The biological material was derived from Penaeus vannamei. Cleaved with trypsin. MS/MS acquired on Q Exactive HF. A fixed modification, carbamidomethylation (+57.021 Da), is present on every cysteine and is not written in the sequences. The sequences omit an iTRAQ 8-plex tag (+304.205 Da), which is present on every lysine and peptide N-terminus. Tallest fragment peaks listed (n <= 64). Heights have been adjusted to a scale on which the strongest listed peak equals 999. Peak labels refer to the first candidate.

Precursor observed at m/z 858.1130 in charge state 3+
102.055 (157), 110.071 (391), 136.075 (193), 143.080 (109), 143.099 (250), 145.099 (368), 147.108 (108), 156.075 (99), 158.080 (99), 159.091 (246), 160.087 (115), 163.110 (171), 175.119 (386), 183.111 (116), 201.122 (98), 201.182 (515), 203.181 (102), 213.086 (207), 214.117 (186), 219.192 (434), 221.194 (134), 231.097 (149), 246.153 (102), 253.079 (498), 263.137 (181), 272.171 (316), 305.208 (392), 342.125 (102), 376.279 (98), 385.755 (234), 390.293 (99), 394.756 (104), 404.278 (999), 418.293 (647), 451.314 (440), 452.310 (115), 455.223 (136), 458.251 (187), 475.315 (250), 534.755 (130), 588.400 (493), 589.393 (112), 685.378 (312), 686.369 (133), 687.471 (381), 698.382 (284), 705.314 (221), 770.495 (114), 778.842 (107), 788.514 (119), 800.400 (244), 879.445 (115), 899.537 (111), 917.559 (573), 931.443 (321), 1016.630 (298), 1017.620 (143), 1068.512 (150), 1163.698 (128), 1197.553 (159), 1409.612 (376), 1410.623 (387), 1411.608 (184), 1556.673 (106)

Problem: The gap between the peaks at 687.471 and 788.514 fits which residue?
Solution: The difference is 101.043, which corresponds to threonine (T), residue mass 101.048.

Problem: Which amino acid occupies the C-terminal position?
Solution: R (arginine).

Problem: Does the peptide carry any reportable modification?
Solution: No modification to report.

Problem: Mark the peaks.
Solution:
mz,ion
175.119,y(1) +R
272.171,y(2) +P
458.251,y(3) +W
685.378,y(5) +QV
800.400,y(6) +D
931.443,y(7) +M
1068.512,y(8) +H
534.755,y(8)++
1197.553,y(9) +E
1409.612,y(11) +PD
705.314,y(11)++
1556.673,y(12) +F
778.842,y(12)++
418.293,b(1) +L
475.315,b(2) +G
588.400,b(3) +L
687.471,b(4) +V
788.514,b(5) +T
917.559,b(6) +E
1016.630,b(7) +V
1163.698,b(8) +F
770.495,b(5)-H2O
899.537,b(6)-H2O
183.111,internal VT-H2O
201.122,internal VT
213.086,internal PD
231.097,internal TE
102.055,E immonium
110.071,H immonium
159.091,W immonium
1410.623,y(11) M+1

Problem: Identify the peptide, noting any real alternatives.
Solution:
  LGLVTEVFPDEHMDQVWPR (0.99)

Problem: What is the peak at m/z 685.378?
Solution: The peak at m/z 685.378 comes from y(5), that is, the last 5 residues (QVWPR), charge 1+.

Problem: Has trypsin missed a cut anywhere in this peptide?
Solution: It has none.

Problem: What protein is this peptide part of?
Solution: Putative enoyl-CoA delta isomerase 2, mitochondrial (C7M84_021970, A0A423U7Z3), residues 193 to 211.

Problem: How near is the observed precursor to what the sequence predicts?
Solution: m/z (calc) = 858.1106; error = +2.8 ppm.